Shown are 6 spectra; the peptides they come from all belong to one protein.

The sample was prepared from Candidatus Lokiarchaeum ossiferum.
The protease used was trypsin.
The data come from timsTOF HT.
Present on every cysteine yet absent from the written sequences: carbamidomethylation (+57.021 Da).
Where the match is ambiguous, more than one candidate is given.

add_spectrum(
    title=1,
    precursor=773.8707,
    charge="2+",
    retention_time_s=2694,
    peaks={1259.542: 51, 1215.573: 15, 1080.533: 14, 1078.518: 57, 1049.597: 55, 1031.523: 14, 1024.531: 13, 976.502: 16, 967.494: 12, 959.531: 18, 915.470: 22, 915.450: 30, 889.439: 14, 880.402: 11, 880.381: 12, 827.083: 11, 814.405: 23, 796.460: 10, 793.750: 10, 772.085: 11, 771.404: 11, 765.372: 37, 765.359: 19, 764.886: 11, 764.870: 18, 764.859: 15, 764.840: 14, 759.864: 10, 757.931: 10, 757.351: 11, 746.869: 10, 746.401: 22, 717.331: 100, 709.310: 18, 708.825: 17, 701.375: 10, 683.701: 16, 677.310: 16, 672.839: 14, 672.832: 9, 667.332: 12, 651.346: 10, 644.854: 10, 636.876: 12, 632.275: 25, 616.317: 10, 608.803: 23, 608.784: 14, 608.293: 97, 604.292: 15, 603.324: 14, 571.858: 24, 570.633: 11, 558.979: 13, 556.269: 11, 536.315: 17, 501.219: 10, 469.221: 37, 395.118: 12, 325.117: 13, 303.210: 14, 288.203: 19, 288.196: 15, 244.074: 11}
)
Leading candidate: IW(diox)HYTFYTDLR, very likely, 90%
Assignments: 717.331: y10++ | 608.293: y9++ | 1078.518: y8 | 1259.542: b9 | 469.221: b3 | 915.450: y7 | 632.275: b4 | 814.405: y6 | 288.203: y2 | 765.359: precursor-NH3++ | 708.825: y10-NH3++ | 764.859: precursor-H2O++ | 1215.573: y9 | 667.332: y5 | 880.402: b6

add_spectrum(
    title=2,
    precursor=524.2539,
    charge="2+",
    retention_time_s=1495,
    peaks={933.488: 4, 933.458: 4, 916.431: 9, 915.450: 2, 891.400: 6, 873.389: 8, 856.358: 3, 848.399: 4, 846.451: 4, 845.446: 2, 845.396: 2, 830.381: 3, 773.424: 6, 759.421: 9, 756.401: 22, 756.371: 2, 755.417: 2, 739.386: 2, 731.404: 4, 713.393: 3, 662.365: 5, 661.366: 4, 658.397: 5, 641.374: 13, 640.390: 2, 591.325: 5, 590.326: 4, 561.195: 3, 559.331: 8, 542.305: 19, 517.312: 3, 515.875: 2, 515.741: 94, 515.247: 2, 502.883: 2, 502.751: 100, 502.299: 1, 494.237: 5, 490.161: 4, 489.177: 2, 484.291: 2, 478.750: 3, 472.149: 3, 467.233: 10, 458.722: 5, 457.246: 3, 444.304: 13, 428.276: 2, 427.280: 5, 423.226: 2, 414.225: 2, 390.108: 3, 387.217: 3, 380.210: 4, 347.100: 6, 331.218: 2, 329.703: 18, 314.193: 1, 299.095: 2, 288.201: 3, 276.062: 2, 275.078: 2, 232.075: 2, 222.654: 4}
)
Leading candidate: (carb)-ACDVDLRR, very likely, 85%; alternatively other, long shot, 15%
Assignments: 515.741: precursor-NH3++ | 756.401: y6-NH3 | 542.305: y4-NH3 | 329.703: y5++ | 641.374: y5-NH3 | 444.304: y3 | 467.233: y7++ | 916.431: y7-NH3 | 873.389: b7 | 559.331: y4 | 773.424: y6 | 458.722: y7-NH3++ | 427.280: y3-NH3 | 658.397: y5 | 490.161: int. CDVD | 933.458: y7 | 387.217: y6++ | 390.108: b3 | 856.358: b7-NH3 | 515.247: precursor-H2O++ | 845.396: a7 | 489.177: b4 | 755.417: y6-H2O | 331.218: y2 | 640.390: y5-H2O | 915.450: y7-H2O | 484.291: int. VDLR | 275.078: b2 | 314.193: y2-NH3

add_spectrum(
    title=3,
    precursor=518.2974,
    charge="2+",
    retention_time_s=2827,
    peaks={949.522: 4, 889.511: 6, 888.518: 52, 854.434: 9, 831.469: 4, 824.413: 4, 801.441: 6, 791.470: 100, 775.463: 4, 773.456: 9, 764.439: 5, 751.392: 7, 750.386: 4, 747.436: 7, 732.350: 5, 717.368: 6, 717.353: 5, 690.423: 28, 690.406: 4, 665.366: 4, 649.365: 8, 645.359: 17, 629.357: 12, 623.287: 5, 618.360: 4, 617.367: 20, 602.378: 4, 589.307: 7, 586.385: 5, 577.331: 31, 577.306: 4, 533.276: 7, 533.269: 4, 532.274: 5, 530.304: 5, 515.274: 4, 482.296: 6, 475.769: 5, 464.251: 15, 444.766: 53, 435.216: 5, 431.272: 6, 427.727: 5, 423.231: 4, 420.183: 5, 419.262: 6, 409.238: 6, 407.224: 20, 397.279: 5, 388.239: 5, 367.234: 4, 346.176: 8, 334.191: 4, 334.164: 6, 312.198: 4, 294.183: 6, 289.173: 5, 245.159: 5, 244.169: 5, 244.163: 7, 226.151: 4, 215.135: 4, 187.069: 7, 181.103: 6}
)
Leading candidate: FPTLIGYPK, near certain, 99%
Assignments: 791.470: y7 | 444.766: y8++ | 888.518: y8 | 577.331: y5 | 690.423: y6 | 407.224: y3 | 645.359: int. PTLIGY | 464.251: y4 | 629.357: b6 | 773.456: y7-H2O | 346.176: b3 | 244.163: y2 | 482.296: int. PTLIG | 289.173: y5++

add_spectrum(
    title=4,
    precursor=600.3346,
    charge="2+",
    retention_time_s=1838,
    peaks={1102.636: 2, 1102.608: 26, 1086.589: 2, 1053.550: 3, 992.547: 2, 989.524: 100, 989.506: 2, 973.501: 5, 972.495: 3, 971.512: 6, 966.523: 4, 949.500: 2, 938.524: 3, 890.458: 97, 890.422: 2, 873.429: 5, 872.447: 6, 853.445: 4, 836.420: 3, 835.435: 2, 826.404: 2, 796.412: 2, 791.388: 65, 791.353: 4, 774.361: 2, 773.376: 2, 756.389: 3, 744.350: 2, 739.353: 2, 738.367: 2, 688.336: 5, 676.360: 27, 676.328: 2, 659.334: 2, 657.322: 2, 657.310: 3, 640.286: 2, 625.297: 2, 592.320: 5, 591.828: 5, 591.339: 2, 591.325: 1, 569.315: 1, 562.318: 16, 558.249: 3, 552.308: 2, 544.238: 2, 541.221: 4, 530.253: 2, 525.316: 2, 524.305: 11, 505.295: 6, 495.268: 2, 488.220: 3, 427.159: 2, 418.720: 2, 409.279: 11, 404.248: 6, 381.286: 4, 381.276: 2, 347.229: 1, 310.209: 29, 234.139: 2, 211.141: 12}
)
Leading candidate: PLVVDNGTGISK, near certain, 99%
Assignments: 989.524: y10 | 890.458: y9 | 791.388: y8 | 310.209: b3 | 676.360: y7 | 1102.608: y11 | 562.318: y6 | 211.141: b2 | 409.279: b4 | 524.305: b5 | 971.512: y10-H2O | 404.248: y4 | 505.295: y5 | 872.447: y9-H2O | 873.429: y9-NH3 | 591.828: precursor-NH3++ | 966.523: b10 | 381.286: a4 | 853.445: b9 | 1053.550: b11 | 938.524: a10 | 836.420: b9-NH3 | 972.495: y10-NH3 | 495.268: y10++ | 774.361: y8-NH3 | 659.334: y7-NH3 | 773.376: y8-H2O | 835.435: b9-H2O | 949.500: b10-NH3 | 796.412: b8 | 347.229: y3 | 591.325: precursor-H2O++

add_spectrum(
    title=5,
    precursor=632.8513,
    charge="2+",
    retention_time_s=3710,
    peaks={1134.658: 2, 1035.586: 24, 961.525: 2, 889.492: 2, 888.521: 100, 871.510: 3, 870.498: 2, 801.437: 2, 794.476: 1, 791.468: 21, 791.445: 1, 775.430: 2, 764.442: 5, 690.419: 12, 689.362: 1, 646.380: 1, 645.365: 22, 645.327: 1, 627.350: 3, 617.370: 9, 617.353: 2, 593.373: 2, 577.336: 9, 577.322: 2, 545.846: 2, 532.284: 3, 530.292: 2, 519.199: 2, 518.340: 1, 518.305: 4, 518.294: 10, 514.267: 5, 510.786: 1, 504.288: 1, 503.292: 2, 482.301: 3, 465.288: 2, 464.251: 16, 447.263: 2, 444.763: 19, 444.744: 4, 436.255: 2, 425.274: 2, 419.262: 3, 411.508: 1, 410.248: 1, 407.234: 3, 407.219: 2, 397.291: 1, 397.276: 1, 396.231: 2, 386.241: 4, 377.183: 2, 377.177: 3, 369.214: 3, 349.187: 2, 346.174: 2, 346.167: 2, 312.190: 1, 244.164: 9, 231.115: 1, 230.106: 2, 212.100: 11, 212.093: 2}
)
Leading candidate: (carb)-SVFPTLIGYPK, very likely, 85%; alternatively other, long shot, 15%
Assignments: 888.521: y8 | 1035.586: y9 | 645.365: int. PTLIGY | 791.468: y7 | 444.763: y8++ | 464.251: y4 | 690.419: y6 | 212.100: b2-H2O | 518.294: y9++ | 244.164: y2 | 577.336: y5 | 482.301: int. PTLIG | 407.234: y3 | 346.174: int. FPT | 349.187: a3 | 377.183: b3 | 447.263: int. LIGY | 425.274: int. PTLI | 436.255: y8-NH3++ | 870.498: y8-H2O | 1134.658: y10 | 396.231: y7++ | 312.190: int. PTL

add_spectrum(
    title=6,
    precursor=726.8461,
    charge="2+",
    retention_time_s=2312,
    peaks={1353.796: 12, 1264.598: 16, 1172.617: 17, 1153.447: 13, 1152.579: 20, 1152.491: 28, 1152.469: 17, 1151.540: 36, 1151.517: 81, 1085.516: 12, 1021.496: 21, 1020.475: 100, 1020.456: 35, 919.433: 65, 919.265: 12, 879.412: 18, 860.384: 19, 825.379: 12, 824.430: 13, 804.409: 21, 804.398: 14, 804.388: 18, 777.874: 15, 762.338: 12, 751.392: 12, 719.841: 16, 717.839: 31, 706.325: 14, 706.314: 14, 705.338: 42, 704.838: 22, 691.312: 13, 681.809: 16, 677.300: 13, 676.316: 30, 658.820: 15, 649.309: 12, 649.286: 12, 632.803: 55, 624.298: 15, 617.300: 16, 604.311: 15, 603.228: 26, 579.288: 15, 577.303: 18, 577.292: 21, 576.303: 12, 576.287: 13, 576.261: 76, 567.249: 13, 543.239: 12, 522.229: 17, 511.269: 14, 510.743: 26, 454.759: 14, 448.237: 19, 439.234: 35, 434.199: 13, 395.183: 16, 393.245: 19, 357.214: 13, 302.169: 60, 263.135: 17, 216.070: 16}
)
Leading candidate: TSIMTDVEHYTR, near certain, 99%
Assignments: 1020.475: y8 | 1151.517: y9 | 576.261: y9++ | 919.433: y7 | 302.169: b3 | 632.803: y10++ | 705.338: y5 | 439.234: y3 | 717.839: precursor-H2O++ | 676.316: y11++ | 510.743: y8++ | 1264.598: y10 | 624.298: y10-NH3++ | 804.398: y6 | 567.249: y9-H2O++ | 576.287: y4 | 649.286: b6

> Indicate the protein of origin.
Actin, cytoplasmic 2 (NEF87_003313, A0ABY6HUK8).

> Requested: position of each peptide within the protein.
PLVVDNGTGISK (8-19), SVFPTLIGYPK (30-40), FPTLIGYPK (32-40), TSIMTDVEHYTR (42-53), IWHYTFYTDLR (88-98), ACDVDLRR (287-294).

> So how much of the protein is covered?
Residue count: 54 covered of 377 total (14%).